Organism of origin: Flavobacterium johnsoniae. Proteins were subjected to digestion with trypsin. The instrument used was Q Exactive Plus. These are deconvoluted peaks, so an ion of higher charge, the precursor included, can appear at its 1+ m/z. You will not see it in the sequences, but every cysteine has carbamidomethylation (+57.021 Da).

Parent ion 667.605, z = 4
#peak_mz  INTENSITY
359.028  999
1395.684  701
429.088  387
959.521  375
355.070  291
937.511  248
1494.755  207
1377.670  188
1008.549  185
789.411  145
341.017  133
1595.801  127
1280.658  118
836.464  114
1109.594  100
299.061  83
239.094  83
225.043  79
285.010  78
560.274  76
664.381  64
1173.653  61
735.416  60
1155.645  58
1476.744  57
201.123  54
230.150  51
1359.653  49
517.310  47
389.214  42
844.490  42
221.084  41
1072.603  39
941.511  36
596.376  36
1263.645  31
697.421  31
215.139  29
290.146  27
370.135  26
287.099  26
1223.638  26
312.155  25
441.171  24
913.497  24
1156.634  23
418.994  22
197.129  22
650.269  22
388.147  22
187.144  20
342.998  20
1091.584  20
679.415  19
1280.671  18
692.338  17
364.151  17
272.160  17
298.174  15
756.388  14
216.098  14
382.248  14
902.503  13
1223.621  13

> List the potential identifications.
* GITKPVTFDITVN(+0.98)GNTATTAFKVDR: 98%

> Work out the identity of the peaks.
* 290.146 = y2
* 389.214 = y3
* 517.310 = y4
* 664.381 = y5
* 735.416 = y6
* 836.464 = y7
* 937.511 = y8
* 1008.549 = y9
* 1109.594 = y10
* 1223.638 = y11
* 1280.658 = y12
* 1395.684 = y13
* 1494.755 = y14
* 1595.801 = y15
* 272.160 = b3
* 596.376 = b6
* 697.421 = b7
* 844.490 = b8
* 959.521 = b9
* 1072.603 = b10
* 1173.653 = b11
* 1091.584 = y10-H2O
* 1377.670 = y13-H2O
* 1476.744 = y14-H2O
* 382.248 = b4-H2O
* 679.415 = b7-H2O
* 941.511 = b9-H2O
* 1155.645 = b11-H2O
* 1156.634 = b11-NH3
* 187.144 = int(IT-CO)
* 197.129 = int(PV)
* 201.123 = int(VT)
* 215.139 = int(IT)
* 216.098 = int(NT)
* 230.150 = int(TK)
* 287.099 = int(N(+0.98)GN)
* 298.174 = int(PVT)
* 364.151 = int(TFD)
* 388.147 = int(N(+0.98)GNT)
* 560.274 = int(PVTFD)

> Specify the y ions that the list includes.
y2, y3, y4, y5, y6, y7, y8, y9, y10, y11, y12, y13, y14 and y15.

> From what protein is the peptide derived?
Lipid-binding protein (BKM63_00455, A0A1J7CCZ9), residues 131 to 155 (other genes whose proteins hold it: 1).

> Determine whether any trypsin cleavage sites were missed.
The count is 1, after K22.